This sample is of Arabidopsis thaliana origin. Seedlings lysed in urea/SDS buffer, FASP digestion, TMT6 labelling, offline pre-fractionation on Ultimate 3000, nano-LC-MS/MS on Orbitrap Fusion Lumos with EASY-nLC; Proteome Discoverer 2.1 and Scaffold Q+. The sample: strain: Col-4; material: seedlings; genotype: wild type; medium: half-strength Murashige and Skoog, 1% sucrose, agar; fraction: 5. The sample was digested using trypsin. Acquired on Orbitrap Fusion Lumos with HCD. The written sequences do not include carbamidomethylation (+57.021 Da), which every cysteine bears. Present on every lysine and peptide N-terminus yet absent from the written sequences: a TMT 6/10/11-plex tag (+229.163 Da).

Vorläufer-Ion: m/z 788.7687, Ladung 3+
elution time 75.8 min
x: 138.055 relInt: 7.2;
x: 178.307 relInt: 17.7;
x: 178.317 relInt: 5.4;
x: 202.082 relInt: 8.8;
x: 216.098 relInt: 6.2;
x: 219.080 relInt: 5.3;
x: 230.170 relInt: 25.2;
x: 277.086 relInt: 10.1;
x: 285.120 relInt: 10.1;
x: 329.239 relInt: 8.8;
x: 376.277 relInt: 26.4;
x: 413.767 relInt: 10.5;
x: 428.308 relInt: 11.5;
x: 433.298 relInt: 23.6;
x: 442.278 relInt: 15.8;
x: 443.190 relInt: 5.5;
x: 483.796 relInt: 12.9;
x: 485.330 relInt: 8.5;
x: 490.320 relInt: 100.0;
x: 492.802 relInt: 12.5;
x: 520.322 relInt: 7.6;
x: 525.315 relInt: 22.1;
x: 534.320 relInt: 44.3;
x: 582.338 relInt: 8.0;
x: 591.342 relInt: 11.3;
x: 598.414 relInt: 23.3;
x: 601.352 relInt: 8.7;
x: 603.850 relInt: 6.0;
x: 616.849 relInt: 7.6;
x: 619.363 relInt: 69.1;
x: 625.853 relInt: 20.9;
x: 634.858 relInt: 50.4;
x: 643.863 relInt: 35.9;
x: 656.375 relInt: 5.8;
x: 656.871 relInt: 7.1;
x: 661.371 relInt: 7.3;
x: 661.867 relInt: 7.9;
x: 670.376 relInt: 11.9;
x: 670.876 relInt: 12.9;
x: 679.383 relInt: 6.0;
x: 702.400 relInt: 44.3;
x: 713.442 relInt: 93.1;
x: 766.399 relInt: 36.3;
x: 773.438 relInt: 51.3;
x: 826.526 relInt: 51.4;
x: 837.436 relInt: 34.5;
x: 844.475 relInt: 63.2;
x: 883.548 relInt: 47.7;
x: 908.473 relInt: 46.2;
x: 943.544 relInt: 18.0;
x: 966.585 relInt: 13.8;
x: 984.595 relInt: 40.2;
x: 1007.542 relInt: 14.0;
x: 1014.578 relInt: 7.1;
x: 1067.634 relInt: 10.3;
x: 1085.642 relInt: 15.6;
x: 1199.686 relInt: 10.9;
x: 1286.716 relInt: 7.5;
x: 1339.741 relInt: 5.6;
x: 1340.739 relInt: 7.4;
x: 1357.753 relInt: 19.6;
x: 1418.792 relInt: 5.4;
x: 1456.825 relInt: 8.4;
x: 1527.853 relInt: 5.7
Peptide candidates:
1. VVGIDLGTTNSAVAAM(+15.99)EGGK	very high, 99%
Mods: oxidation on M16
Elemental formula: C95[13C]8H176N24[15N]2O34S
Calculated mass: 2363.2772 Da
Bonds covered: 19 of 19
Neutral mass: 2363.284 Da
Order not shown by the fragments: none
Labelled peaks: y1 376.277, y2 433.298, y3 490.320, y4 619.363, y5 766.399, y6 837.436, y7 908.473, y8 1007.542, b1 329.239, b2 428.308, b3 485.330, b4 598.414, b5 713.442, b6 826.526, b7 883.548, b8 984.595, b9 1085.642, b10 1199.686, b11 1286.716, b12 1357.753, b13 1456.825, b14 1527.853, y4-H2O 601.352, y5-CH4SO 702.400, y6-CH4SO 773.438, y7-CH4SO 844.475, y8-CH4SO 943.544, y9-CH4SO 1014.578, b8-H2O 966.585, b9-H2O 1067.634, b12-H2O 1339.741, b12-NH3 1340.739, int NS 202.082, int TN 216.098, int AM(+15.99) 219.080, int M(+15.99)E 277.086, whole tag 230.170